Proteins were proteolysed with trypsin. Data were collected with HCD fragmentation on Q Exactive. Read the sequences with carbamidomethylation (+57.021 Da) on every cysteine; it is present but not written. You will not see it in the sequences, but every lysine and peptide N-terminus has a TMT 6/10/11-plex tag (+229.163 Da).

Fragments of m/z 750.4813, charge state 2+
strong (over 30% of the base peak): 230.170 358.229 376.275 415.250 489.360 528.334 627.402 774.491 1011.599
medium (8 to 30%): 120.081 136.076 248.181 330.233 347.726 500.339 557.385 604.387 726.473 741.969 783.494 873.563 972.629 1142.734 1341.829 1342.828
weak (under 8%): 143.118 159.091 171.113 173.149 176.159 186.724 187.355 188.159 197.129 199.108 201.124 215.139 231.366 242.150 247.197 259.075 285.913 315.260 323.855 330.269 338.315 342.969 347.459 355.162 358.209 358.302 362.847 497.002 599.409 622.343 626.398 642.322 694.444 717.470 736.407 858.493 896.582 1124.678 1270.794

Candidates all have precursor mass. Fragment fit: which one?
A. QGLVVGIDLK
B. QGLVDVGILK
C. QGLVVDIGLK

(A)

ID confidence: very strong
Fragment annotation: GL-CO internal (143.118), GL internal (171.113), cleaved tag (230.170), a1 (330.233), b1 (358.229), y1 (376.275), b2 (415.250), y2 (489.360), a3 (500.339), b3 (528.334), a4 (599.409), y3 (604.387), b4 (627.402), y4 (717.470), b5 (726.473), p-NH3²⁺ (741.969), y5 (774.491), b6 (783.494), y6 (873.563), b7 (896.582), y7 (972.629), b8 (1011.599), b9 (1124.678), y9 (1142.734)